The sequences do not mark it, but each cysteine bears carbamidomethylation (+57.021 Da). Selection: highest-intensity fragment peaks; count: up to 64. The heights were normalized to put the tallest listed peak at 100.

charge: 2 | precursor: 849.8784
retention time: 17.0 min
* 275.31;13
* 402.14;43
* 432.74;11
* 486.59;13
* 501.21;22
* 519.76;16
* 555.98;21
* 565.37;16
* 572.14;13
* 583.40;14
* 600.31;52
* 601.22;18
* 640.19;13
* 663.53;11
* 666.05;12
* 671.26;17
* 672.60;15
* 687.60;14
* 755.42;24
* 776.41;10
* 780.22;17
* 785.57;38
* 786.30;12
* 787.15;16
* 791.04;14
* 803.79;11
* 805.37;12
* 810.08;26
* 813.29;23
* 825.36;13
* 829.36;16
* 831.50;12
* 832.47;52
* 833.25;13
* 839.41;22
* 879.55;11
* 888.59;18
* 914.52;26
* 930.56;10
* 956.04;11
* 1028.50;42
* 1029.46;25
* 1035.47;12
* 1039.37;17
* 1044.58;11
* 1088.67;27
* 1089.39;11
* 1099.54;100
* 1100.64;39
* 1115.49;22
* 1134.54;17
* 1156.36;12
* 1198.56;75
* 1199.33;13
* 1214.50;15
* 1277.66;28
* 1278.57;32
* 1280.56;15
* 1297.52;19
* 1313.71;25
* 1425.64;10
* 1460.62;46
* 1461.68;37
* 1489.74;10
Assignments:
y2 275.31
y6 813.29
y7 914.52
y8 1028.50
y9 1099.54
y10 1198.56
y11 1297.52
y12 1460.62
b3 402.14
b4 501.21
b5 600.31
b6 671.26
b7 785.57
b11 1277.66
y11-NH3 1280.56
a10 1134.54
b5 M+1 601.22
y8 M+1 1029.46
y9 M+1 1100.64
y12 M+1 1461.68
Proposed peptide: THM(diox)VVANTM(ox)EDFQK [probable]
Molecular formula: C70H111N19O26S2; Calculated mass: 1697.7389 Da; Matched intensity: 50%; Backbone bonds with an ion: 9 of 13; Source protein: Bifunctional glutamate/proline--tRNA ligase (EPRS1, P07814); Organism: Homo sapiens; Precursor neutral mass: 1697.742 Da

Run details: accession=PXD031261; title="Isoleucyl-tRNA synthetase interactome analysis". The sample analysed here came from Homo sapiens. Sample conditions: strain: HEK293T; material: cells; extract: anti-Flag affinity purification eluate, in-gel tryptic digest. Digestion of the proteins employed trypsin. Instrument used: Orbitrap Fusion Lumos. Fragmentation used: CID. Expect fragment mass errors of up to 0.5 m/z.